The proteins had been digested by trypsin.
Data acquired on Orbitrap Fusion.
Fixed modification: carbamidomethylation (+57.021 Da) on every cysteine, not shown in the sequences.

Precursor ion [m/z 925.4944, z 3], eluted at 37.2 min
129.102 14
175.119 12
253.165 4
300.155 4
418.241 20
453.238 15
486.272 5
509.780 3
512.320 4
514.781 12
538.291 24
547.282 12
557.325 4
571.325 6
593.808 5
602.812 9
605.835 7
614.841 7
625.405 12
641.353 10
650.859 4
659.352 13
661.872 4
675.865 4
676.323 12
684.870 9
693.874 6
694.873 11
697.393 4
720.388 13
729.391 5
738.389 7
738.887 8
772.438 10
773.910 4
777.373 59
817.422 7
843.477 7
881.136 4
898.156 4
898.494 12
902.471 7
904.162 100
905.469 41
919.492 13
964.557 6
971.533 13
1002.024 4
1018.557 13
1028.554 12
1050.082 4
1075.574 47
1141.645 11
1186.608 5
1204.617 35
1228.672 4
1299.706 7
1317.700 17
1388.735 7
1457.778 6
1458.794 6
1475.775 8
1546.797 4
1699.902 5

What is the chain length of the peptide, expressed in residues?
A total of 26 residues.

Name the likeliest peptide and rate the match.
- LRELLM[Oxidation]AQGLSASALEGLKTEEGSVR (99%)

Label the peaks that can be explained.
y(1) at 175.12, b(2)-NH3 at 253.17, internal LEG at 300.16, y(4) at 418.24, y(8)²⁺ at 453.24, b(8)²⁺ at 486.27, y(9)²⁺ at 509.78, b(4) at 512.32, b(9)²⁺ at 514.78, y(10)²⁺ at 538.29, y(5) at 547.28, b(10)²⁺ at 571.33, y(11)-H2O²⁺ at 593.81, y(11)²⁺ at 602.81, b(11)-H2O²⁺ at 605.84, b(11)²⁺ at 614.84, b(5) at 625.41, b(12)-H2O²⁺ at 641.35, y(12)²⁺ at 659.35, y(6) at 676.32, b(13)-H2O²⁺ at 684.87, b(13)²⁺ at 693.87, y(13)²⁺ at 694.87, b(14)-H2O²⁺ at 720.39, b(14)²⁺ at 729.39, y(14)²⁺ at 738.39, y(14)²⁺+i at 738.89, b(6) at 772.44, y(15)²⁺ at 773.91, y(7) at 777.37, y(16)²⁺ at 817.42, b(7) at 843.48, y(18)²⁺ at 902.47, precursor-CH4SO³⁺ at 904.16, y(8) at 905.47, precursor-H2O³⁺ at 919.49, b(9)-CH4SO at 964.56, b(8) at 971.53, y(20)²⁺ at 1002.02, y(9) at 1018.56, b(9) at 1028.55, b(20)²⁺ at 1050.08, y(10) at 1075.57, b(10) at 1141.65, y(11)-H2O at 1186.61, y(11) at 1204.62, b(11) at 1228.67, b(12) at 1299.71, y(12) at 1317.70, y(13) at 1388.74, b(14) at 1457.78, b(14)+i at 1458.79, y(14) at 1475.78, y(15) at 1546.80, b(16) at 1699.90

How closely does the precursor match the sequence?
Using the theoretical m/z of 925.4954, one obtains an error of -1.1 ppm.

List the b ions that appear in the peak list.
b4, b5, b6, b7, b8, b9, b10, b11, b12, b13, b14, b16 and b20.

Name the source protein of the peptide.
Kinesin-like protein KIF1C (KIF1C, O43896), residues 373 to 398.

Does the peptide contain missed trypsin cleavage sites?
The count is 2, after R2 and K19.